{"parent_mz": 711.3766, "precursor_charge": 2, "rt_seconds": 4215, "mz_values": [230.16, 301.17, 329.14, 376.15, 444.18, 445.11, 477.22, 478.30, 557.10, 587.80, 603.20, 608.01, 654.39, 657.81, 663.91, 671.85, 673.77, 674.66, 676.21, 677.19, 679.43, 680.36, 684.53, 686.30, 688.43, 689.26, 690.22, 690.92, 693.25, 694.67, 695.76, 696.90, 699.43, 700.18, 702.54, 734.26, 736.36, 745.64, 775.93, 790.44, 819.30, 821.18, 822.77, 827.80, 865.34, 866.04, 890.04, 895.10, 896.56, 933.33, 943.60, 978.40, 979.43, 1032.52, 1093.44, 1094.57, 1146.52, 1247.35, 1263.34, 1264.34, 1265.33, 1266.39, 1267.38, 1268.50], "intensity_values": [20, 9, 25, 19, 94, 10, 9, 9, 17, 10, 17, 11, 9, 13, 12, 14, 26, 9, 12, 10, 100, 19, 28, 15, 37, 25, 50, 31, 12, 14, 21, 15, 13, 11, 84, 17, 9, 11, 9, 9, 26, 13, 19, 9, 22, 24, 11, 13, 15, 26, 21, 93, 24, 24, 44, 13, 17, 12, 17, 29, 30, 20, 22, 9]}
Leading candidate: [+229.1629]-VDLMMNVNTR [0.99]
Theoretical neutral mass: 1420.7369 Da | Precursor mass error: +1.2 ppm | Matched intensity: 40% | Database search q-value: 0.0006 | Residues whose order the peaks leave open: T9-R10
Fragment annotation: b2 at 444.18 | y8 at 978.40 | precursor-H2O++ at 702.54 | y9 at 1093.44 | b4 at 688.43 | b6 at 933.33 | b5 at 819.30 | b1 at 329.14 | b7 at 1032.52 | y8 M+1 at 979.43 | y7 at 865.34 | y6 at 734.26 | y5 at 603.20 | b8 at 1146.52 | y9 M+1 at 1094.57 | b2 M+1 at 445.11 | a1 at 301.17

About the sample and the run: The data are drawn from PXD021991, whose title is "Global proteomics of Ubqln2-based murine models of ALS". The study's record names Homo sapiens and Mus musculus. Recorded for this sample: material: hippocampus; tmt channels: Ubqln2 knockout and wild type littermates mixed; method: TMT10-plex SPS-MS3, Orbitrap Fusion; fraction: 1. Proteins were digested with trypsin. Fragment ions were generated by CID. Fragments were measured at unit resolution, so match them within 0.5 m/z.